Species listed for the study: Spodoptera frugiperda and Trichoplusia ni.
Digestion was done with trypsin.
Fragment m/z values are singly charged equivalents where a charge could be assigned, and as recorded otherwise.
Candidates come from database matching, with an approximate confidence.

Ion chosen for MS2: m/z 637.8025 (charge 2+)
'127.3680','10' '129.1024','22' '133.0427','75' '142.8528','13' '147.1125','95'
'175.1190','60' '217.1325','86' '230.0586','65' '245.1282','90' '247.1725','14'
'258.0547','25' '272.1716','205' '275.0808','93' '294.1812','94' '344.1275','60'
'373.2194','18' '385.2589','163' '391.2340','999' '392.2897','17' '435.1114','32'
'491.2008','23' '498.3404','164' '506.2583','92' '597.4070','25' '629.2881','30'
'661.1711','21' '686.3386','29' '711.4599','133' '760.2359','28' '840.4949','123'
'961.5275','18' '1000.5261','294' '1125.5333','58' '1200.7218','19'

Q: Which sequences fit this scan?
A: {"C(cam)NC(cam)ENVILPR": "99%"}

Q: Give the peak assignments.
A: 1000.5261 y8; 272.1716 y2; 498.3404 y4; 385.2589 y3; 840.4949 y7; 275.0808 b2; 133.0427 a1; 175.1190 y1; 435.1114 b3; 629.2881 precursor-NH3 2+; 760.2359 b6-NH3; 258.0547 b2-NH3; 597.4070 y5; 661.1711 b5-NH3

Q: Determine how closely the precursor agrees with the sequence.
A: The calculated m/z equals 637.8026; accordingly, the error equals -0.2 ppm.

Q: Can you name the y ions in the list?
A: y1, y2, y3, y4, y5, y7 and y8.